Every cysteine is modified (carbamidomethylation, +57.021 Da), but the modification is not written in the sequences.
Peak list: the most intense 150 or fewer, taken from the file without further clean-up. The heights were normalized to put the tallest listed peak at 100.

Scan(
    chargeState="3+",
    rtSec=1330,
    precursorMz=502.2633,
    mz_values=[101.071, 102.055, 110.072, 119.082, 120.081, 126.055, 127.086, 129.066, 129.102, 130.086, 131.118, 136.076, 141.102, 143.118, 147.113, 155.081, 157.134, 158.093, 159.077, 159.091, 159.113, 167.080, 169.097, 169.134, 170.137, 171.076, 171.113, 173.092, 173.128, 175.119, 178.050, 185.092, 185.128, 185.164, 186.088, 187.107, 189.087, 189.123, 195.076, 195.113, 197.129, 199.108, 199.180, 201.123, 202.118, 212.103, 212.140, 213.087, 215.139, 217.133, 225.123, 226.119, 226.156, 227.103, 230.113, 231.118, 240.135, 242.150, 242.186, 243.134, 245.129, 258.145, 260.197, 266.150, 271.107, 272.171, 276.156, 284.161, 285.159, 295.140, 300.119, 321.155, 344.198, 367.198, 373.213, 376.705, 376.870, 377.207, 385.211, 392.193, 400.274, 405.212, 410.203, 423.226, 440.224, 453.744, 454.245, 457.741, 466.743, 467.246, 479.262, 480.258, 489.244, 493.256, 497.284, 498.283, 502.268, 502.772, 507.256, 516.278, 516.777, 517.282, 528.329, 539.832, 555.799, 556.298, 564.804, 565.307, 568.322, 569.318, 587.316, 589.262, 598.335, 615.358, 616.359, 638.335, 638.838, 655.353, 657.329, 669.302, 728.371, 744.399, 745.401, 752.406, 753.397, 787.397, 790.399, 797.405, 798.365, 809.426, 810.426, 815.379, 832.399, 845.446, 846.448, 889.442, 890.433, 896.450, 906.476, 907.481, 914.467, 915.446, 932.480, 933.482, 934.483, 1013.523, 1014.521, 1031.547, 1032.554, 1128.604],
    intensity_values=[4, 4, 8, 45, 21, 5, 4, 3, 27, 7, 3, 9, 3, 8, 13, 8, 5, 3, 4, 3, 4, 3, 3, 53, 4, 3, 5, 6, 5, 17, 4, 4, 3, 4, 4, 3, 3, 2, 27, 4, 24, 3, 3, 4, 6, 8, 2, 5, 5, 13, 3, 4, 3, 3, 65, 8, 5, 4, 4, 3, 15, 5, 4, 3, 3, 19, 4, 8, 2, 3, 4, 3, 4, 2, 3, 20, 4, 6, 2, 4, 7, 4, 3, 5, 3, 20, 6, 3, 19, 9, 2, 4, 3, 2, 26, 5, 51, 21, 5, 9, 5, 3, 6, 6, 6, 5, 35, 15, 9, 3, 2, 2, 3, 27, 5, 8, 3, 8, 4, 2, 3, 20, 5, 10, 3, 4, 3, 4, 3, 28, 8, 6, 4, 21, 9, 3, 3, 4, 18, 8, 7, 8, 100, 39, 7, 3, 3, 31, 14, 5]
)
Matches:
  TQFPVSTESQKPR (confidence 0.99)
PTMs: none
Calculated monoisotopic mass: 1503.7682 Da
Mass error: -0.1 ppm
Share of listed intensity explained: 54%
Bond coverage: 10 of 12
Residues whose order the peaks leave open: T1-Q2, Q10-K11
Fragment assignments: immonium Q 101.071, immonium E 102.055, immonium F 120.081, y1-NH3 158.093, int VS-CO 159.113, int VS-H2O 169.097, int PV-CO 169.134, int PV-CO isotope 170.137, int ST-H2O 171.076, y1 175.119, int VS 187.107, int ST 189.087, int PV 197.129, a2 202.118, b2-H2O 212.103, b2-NH3 213.087, int FP-CO 217.133, int KP 226.156, b2 230.113, b2 isotope 231.118, int FP 245.129, int PVS-H2O 266.150, y2 272.171, int PVS 284.161, int FPV 344.198, y10^3 376.870, y10^3 isotope 377.207, y7^2 423.226, y8-H2O^2 457.741, y8^2 466.743, y8^2 isotope 467.246, y9^2 516.278, y9^2 isotope 516.777, y9^2 2nd isotope 517.282, y4 528.329, y10-H2O^2 555.799, y10-H2O^2 isotope 556.298, y10^2 564.804, y10^2 isotope 565.307, y5-NH3 598.335, y5 615.358, y5 isotope 616.359, y11^2 638.335, y11^2 isotope 638.838, y6 744.399, y6 isotope 745.401, y7 845.446, y7 isotope 846.448, b8 890.433, y8-H2O 914.467, y8-NH3 915.446, y8 932.480, y8 isotope 933.482, y8 2nd isotope 934.483, y9-NH3 1014.521, y9 1031.547, y9 isotope 1032.554, y10 1128.604

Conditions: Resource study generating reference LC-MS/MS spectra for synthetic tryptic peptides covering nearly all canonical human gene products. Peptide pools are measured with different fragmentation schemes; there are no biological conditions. Sample conditions: run type: standard. The peptide ions were fragmented by HCD. The peptides are synthetic standards.